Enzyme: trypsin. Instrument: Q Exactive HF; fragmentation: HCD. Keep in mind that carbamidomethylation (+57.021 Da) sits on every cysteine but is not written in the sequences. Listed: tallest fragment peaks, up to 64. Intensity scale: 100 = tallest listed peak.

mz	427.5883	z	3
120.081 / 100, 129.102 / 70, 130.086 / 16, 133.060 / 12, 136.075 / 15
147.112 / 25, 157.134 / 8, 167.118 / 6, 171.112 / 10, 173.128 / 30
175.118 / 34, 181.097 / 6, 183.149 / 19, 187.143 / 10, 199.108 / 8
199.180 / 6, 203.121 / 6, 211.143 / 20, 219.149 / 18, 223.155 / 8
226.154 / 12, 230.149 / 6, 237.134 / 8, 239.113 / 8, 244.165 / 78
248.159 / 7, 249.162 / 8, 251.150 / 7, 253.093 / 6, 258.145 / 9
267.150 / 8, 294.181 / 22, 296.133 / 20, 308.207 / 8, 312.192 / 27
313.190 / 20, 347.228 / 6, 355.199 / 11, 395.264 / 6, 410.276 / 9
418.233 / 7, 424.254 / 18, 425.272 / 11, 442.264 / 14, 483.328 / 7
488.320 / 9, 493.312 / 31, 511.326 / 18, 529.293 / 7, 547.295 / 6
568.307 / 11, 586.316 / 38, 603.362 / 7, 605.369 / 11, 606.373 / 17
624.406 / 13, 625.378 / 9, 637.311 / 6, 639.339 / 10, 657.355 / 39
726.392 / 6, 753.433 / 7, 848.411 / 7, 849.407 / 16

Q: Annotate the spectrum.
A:
129.102,y1-H2O
130.086,y1-NH3
147.112,y1
226.154,y2-H2O
244.165,y2
294.181,int. PLT-H2O
312.192,int. PLT
410.276,b4
424.254,y4-H2O
425.272,int. PLTL
442.264,y4
483.328,a5
493.312,b5-H2O
511.326,b5
529.293,y5
568.307,y6-H2O
586.316,y6
624.406,b6
639.339,y7-H2O
657.355,y7

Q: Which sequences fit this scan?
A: KAPLTLAGSPTPK - 99%

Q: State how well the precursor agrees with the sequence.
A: The theoretical m/z is 427.5906, which gives an error of -5.4 ppm.

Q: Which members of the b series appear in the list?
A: b4, b5 and b6.

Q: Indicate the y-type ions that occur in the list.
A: y1, y2, y4, y5, y6 and y7.